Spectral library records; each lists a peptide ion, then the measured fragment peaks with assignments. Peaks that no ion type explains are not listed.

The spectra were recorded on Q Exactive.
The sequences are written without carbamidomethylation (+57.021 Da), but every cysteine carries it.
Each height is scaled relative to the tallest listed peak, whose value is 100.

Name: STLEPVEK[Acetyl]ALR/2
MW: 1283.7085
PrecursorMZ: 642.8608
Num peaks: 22
158.092 17 y1-NH3
161.092 3 a2
169.133 5 internal PV-CO
171.076 4 b2-H2O
175.119 4 y1
189.087 7 b2
197.128 3 internal PV
215.139 8 internal TL
243.133 12 internal LE
284.160 27 b3-H2O
302.170 5 b3
359.241 3 y3
403.215 2 a4
427.758 18 y7^2
431.213 4 b4
529.345 5 y4
658.388 10 y5
757.463 5 y6
854.508 100 y7
965.539 3 y8-H2O
983.551 16 y8
1096.637 7 y9
P(correct): 0.99